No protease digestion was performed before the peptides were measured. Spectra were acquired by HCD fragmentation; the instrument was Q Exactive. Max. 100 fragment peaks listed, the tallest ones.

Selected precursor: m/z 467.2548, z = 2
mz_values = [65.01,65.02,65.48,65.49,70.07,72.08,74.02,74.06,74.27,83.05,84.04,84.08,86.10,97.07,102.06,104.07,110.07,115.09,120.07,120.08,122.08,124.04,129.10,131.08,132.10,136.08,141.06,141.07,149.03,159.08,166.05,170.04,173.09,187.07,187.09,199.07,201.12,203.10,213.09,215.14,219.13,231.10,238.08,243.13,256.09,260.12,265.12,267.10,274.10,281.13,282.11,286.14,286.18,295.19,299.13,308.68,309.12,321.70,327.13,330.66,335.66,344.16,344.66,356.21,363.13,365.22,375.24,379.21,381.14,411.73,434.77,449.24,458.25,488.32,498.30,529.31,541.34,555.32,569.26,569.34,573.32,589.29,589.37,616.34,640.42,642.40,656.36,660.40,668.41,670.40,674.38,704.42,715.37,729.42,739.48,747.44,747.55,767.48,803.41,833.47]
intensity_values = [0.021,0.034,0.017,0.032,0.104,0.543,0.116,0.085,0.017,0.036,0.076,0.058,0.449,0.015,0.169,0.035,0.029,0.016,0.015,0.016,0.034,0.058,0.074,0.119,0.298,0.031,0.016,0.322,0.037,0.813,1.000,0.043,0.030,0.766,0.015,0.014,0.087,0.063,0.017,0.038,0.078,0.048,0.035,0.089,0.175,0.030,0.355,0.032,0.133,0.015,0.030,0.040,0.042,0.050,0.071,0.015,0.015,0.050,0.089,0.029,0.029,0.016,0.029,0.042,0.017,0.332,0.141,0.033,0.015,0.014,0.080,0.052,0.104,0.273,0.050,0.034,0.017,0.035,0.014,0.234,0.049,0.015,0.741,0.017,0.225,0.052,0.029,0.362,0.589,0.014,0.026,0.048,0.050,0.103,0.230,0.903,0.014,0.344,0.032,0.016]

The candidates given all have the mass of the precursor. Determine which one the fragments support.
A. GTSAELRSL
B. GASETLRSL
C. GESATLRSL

C (GESATLRSL). For the b and y ions, the match counts are 6 for A, 7 for B and 11 for C.

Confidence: confident
Ions assigned: 74.06 (immonium T); 84.04 (immonium E-H2O); 86.10 (immonium L/I); 102.06 (immonium E); 132.10 (y1); 159.08 (a2); 173.09 (internal-AT); 187.07 (b2); 201.12 (y2-H2O); 215.14 (internal-TL); 219.13 (y2); 256.09 (b3-H2O); 260.12 (internal-SAT); 274.10 (b3); 286.18 (y5-H2O^2); 295.19 (y5^2); 321.70 (y6-H2O^2); 327.13 (b4-H2O); 365.22 (y7-H2O^2); 375.24 (y3); 458.25 (precursor-H2O^2); 488.32 (y4); 589.37 (y5); 642.40 (y6-H2O); 660.40 (y6); 715.37 (b7); 729.42 (y7-H2O); 747.44 (y7)
Probably mixed in: TEKTLTEL (2+), giving 231.10 (b2); 573.32 (b5); 674.38 (b6); 704.42 (y6); 803.41 (b7)